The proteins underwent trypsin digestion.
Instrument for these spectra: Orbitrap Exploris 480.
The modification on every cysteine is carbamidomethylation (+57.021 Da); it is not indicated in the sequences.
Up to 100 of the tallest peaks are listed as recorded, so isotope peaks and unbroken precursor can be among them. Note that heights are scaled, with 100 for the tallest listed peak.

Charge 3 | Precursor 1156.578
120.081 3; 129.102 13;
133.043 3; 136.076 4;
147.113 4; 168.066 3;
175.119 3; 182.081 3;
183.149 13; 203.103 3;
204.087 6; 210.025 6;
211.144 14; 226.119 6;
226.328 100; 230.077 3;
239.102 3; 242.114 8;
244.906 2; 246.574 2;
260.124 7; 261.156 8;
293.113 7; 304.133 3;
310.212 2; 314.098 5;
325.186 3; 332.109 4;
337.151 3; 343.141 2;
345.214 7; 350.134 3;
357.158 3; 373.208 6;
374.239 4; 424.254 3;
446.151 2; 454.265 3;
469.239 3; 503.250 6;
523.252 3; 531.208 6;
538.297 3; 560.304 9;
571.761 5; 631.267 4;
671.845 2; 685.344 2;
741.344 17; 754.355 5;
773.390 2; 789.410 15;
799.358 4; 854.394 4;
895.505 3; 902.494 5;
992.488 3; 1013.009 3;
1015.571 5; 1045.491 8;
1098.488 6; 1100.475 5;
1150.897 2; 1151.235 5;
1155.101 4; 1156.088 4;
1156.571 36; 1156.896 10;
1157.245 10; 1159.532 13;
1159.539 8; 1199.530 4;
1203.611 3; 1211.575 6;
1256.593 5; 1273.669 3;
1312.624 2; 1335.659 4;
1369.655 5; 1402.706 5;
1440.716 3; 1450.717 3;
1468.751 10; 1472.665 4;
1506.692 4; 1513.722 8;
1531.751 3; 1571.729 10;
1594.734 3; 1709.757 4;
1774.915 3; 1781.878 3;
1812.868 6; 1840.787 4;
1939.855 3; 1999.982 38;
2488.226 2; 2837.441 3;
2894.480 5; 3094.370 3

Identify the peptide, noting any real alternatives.
DSENKGPAFVNPLVPENKEEEELITQGELNK, firm

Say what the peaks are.
1999.982 y17, 1156.571 prec³⁺, 789.410 y7, 129.102 y1-H2O, 1468.751 b14, 1156.896 prec³⁺ iso1, 560.304 y5, 1159.539 b11, 261.156 y2, 1045.491 b10, 226.119 internal-GPA, 2894.480 y26, 1256.593 b12, 902.494 y8, 314.098 b3-H2O, 1151.235 prec-NH3³⁺ iso1, 1015.571 y9, 571.761 b11-NH3²⁺, 1402.706 y12, 631.267 b6, 374.239 y3, 147.113 y1, 799.358 b8, 332.109 b3, 325.186 internal-NPL, 523.252 b10²⁺, 1273.669 y11, 1531.751 y13, 424.254 internal-VNPL, 469.239 internal-PENK, 2837.441 y25, 120.081 Imm-F, 1203.611 y21-NH3²⁺, 310.212 internal-PLV, 685.344 b13²⁺, 1150.897 prec-NH3³⁺, 446.151 b4

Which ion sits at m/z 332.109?
m/z 332.109 = b3; the first 3 residues (DSE), charge 1+.

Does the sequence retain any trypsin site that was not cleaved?
2 skipped, after K5 and K18.

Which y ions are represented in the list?
y1, y2, y3, y5, y7, y8, y9, y11, y12, y13, y17, y25 and y26.

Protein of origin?
Acyl-CoA thioesterase 9 (Acot9, F7ETS0), residues 213 to 243.